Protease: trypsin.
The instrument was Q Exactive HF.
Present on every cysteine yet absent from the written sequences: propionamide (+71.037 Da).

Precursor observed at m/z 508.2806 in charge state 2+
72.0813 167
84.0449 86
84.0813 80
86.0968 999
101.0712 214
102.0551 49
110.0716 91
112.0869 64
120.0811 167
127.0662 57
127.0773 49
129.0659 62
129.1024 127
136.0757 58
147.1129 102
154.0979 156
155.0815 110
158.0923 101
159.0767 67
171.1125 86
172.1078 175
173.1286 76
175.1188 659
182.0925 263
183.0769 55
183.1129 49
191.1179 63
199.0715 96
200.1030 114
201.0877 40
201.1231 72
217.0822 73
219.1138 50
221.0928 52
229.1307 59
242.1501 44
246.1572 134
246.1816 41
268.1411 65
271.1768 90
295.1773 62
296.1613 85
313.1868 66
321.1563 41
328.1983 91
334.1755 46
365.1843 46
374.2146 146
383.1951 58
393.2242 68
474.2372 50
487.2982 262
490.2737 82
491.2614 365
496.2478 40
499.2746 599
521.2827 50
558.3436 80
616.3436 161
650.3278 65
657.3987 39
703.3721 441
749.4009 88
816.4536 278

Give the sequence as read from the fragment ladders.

Precursor record: m/z 508.2806 | charge 2+ | neutral mass 1014.547 Da.

y series, read from the C-terminus, starting from water plus a proton (19.018):
y1 175.1188: +156.1010 = R
y2 246.1572: +71.0384 = A
y3 374.2146: +128.0574 = Q
y4 487.2982: +113.0836 = L/I
y5 616.3436: +129.0454 = E
y6 703.3721: +87.0285 = S
y7 816.4536: +113.0815 = L/I
Remainder from the last y ion to MH+: 199.10 = possibly A + Q (order not shown)

The b ions, taken from the N-terminus, build up from a proton (1.007):
b2 200.1030: +199.0957 = possibly A + Q (order not shown)
b3 313.1868: +113.0838 = L/I

So far the sequence reads [gap 199.0957]LSELQAR, with masses in place of the unread parts. L = Leu or Ile.

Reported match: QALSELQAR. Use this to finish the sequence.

QA weighs 199.096, for the gap of 199.0957.
Calculated mass 1014.546 Da; observed 1014.547 Da.

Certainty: 99%
Peak identities:
immonium E-H2O 84.0449
immonium L/I 86.0968
a1 101.0712
immonium E 102.0551
immonium R-NH3 112.0869
y1-NH3 158.0923
a2 172.1078
internal LS-CO 173.1286
y1 175.1188
b2-H2O 182.0925
b2-NH3 183.0769
internal LS-H2O 183.1129
internal SE-H2O 199.0715
b2 200.1030
internal LS 201.1231
internal SE 217.0822
y2-NH3 229.1307
internal LQ 242.1501
y2 246.1572
b3-H2O 295.1773
b3-NH3 296.1613
b3 313.1868
y3 374.2146
b4-NH3 383.1951
y4 487.2982
precursor-H2O^2+ 499.2746
y5 616.3436
y6 703.3721
y7 816.4536